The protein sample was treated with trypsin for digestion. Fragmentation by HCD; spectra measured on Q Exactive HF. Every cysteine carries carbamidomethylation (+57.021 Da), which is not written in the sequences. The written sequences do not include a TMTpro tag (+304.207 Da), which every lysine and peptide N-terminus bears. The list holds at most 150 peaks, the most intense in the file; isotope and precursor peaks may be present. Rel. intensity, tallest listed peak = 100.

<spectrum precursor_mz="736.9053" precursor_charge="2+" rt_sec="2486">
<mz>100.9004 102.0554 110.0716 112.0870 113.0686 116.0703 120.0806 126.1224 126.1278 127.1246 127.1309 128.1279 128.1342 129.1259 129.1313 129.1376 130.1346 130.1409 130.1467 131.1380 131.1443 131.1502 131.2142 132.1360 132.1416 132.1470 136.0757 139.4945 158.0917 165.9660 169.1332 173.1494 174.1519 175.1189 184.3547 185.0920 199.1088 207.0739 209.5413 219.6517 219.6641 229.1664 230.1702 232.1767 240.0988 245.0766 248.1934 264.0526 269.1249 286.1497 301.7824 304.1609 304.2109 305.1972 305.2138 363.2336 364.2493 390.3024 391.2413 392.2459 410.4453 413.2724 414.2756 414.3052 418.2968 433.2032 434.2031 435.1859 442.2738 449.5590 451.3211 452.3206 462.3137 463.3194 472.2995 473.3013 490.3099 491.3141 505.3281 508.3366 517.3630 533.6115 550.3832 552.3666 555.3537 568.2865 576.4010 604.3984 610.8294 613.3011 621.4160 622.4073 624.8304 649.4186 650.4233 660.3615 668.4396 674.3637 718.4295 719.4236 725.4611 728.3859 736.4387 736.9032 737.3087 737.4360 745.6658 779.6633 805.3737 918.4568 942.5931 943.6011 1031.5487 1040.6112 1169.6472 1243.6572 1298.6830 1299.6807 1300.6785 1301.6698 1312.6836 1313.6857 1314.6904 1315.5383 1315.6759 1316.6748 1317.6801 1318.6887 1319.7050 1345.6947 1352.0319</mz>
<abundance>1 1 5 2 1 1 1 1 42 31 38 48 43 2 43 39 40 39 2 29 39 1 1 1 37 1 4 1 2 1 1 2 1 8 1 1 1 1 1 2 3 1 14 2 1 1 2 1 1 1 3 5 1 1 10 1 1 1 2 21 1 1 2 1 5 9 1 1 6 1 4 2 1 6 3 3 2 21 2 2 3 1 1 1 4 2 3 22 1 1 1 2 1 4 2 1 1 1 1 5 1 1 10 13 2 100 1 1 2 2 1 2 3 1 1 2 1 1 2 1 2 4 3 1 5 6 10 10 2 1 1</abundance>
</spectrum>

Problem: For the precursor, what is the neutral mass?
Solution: Subtract 1.00728 from the m/z and multiply the result by 2: 1471.796 Da.

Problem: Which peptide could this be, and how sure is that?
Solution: {"HLLGVTDEER": "99%"}

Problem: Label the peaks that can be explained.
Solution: 175.12 = y1 +R, 304.16 = y2 +E, 433.20 = y3 +E, 805.37 = y7, 918.46 = y8 +L, 1031.55 = y9 +L, 442.27 = b1 +H, 555.35 = b2 +L, 668.44 = b3 +L, 725.46 = b4 +G, 1040.61 = b7 +VTD, 1169.65 = b8 +E, 1298.68 = b9 +E, 158.09 = y1-17, 286.15 = y2-18, 414.28 = a1, 728.39 = prec-17(2+), 736.90 = prec(2+), 102.06 = immonium E, 110.07 = immonium H, 112.09 = immonium R-17, 305.21 = tag ion, 126.12 = reporter, 126.13 = reporter, 127.12 = reporter, 127.13 = reporter, 128.13 = reporter, 128.13 = reporter, 129.13 = reporter, 129.13 = reporter, 129.14 = reporter, 130.13 = reporter, 130.14 = reporter, 130.15 = reporter, 131.14 = reporter, 131.14 = reporter, 131.15 = reporter, 132.14 = reporter, 132.14 = reporter, 132.15 = reporter, 434.20 = y3+i, 1299.68 = b9+i, 1300.68 = b9+2i

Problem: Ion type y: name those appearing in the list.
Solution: y1, y2, y3, y7, y8 and y9.

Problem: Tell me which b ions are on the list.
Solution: b1, b2, b3, b4, b7, b8 and b9.

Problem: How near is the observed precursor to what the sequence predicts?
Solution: Expected m/z 736.9050; deviation +0.3 ppm.

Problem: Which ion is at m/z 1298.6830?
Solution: m/z 1298.6830 is due to b9, that is, the first 9 residues (HLLGVTDEE), charge 1+.